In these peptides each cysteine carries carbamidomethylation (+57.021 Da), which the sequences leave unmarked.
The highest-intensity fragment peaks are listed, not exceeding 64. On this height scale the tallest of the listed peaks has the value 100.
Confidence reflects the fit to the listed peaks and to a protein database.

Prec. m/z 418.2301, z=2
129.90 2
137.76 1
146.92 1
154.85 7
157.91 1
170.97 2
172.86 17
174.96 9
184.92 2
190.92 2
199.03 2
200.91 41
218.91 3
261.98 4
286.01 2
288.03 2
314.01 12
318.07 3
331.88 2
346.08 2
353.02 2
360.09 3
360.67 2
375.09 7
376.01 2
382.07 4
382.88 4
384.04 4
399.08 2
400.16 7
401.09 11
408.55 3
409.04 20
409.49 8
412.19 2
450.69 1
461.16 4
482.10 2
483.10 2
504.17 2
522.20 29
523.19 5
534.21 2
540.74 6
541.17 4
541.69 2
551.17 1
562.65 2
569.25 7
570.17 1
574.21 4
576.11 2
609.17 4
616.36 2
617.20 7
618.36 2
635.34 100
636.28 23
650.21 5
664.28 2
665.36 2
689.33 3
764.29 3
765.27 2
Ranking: {"AEIFLDK": "50%", "AELFLDK": "50%"}
Precursor neutral mass: 834.446 Da
Interpreted peaks for the leading candidate:
261.98 → y2
375.09 → y3
522.20 → y4
635.34 → y5
318.07 → y5++
764.29 → y6
200.91 → b2
314.01 → b3
461.16 → b4
574.21 → b5
689.33 → b6
504.17 → y4-H2O
617.20 → y5-H2O
172.86 → a2
409.04 → prec-H2O++
376.01 → y3 isotope
523.19 → y4 isotope
618.36 → y5-H2O isotope
636.28 → y5 isotope
765.27 → y6 isotope

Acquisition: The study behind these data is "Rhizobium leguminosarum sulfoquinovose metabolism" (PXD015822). The sample originates from Rhizobium cf. leguminosarum. Sample details: material: whole cell lysate; treatment: sulfoquinovose. Cleaved with trypsin. Instrument = LTQ Orbitrap Elite; fragmentation = CID. Fragment m/z values are accurate only to about 0.5.